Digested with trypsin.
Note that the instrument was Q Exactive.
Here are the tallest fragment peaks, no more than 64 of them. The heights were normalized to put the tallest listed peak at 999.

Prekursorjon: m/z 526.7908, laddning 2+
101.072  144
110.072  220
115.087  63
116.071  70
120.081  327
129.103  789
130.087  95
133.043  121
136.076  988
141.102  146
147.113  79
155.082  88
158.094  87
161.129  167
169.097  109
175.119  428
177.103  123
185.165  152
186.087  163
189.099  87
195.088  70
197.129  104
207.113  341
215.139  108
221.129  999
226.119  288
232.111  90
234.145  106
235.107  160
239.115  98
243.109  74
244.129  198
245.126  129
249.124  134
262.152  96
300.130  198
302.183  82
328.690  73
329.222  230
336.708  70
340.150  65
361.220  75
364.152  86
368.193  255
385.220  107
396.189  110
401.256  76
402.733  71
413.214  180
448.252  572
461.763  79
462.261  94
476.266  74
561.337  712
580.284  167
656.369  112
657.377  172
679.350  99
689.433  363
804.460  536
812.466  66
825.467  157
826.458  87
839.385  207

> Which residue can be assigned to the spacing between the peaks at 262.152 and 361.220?
The gap is 99.068, which matches valine (V), residue mass 99.068.

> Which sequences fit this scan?
TFDKLSVSR, probability 99%

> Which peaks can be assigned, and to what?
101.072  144 ?
110.072  220 ?
115.087  63 ?
116.071  70 ?
120.081  327 imm. F
129.103  789 ?
130.087  95 ?
133.043  121 ?
136.076  988 ?
141.102  146 ?
147.113  79 ?
155.082  88 ?
158.094  87 y1-17
161.129  167 ?
169.097  109 ?
175.119  428 y1
177.103  123 ?
185.165  152 ?
186.087  163 ?
189.099  87 ?
195.088  70 ?
197.129  104 ?
207.113  341 ?
215.139  108 ?
221.129  999 a2
226.119  288 ?
232.111  90 ?
234.145  106 ?
235.107  160 ?
239.115  98 ?
243.109  74 ?
244.129  198 ?
245.126  129 y2-17
249.124  134 b2
262.152  96 y2
300.130  198 ?
302.183  82 ?
328.690  73 ?
329.222  230 int KLS
336.708  70 y6-17^2
340.150  65 ?
361.220  75 y3
364.152  86 b3
368.193  255 ?
385.220  107 ?
396.189  110 ?
401.256  76 ?
402.733  71 y7^2
413.214  180 ?
448.252  572 y4
461.763  79 ?
462.261  94 ?
476.266  74 y8^2
561.337  712 y5
580.284  167 ?
656.369  112 ?
657.377  172 ?
679.350  99 ?
689.433  363 y6
804.460  536 y7
812.466  66 ?
825.467  157 ?
826.458  87 ?
839.385  207 ?

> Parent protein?
NIMA-interacting protein TinC (NCU03125, Q7SFX0), residues 64 to 72.

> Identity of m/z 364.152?
Ion b3 is the peak at m/z 364.152: the first 3 residues (TFD), charge 1+.

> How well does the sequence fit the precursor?
Theory gives m/z 526.7904; the error is then +0.8 ppm.